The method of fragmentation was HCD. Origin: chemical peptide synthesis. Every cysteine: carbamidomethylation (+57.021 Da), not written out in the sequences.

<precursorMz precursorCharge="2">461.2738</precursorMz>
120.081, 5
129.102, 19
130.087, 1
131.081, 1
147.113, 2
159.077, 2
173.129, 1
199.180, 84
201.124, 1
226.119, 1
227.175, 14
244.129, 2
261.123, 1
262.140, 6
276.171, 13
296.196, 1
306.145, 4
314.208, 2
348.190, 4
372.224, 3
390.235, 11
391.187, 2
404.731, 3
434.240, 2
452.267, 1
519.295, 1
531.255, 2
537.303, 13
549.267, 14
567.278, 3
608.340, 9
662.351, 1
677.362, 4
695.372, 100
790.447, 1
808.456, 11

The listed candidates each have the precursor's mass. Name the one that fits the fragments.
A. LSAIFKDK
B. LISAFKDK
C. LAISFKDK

Best fit: B

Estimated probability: 99%
Fragment matches: imm. F = 120.081, y(1)-H2O = 129.102, y(1)-NH3 = 130.087, int(SA-CO) = 131.081, y(1) = 147.113, int(SA) = 159.077, int(IS-CO) = 173.129, a(2) = 199.180, int(IS) = 201.124, b(2) = 227.175, y(2)-H2O = 244.129, y(2) = 262.140, int(FK) = 276.171, b(3)-H2O = 296.196, int(SAF) = 306.145, b(3) = 314.208, y(6)²⁺ = 348.190, y(3)-H2O = 372.224, y(3) = 390.235, y(7)²⁺ = 404.731, int(SAFK) = 434.240, p-H2O²⁺ = 452.267, y(4)-H2O = 519.295, y(4) = 537.303, y(5) = 608.340, y(6)-H2O = 677.362, y(6) = 695.372, y(7)-H2O = 790.447, y(7) = 808.456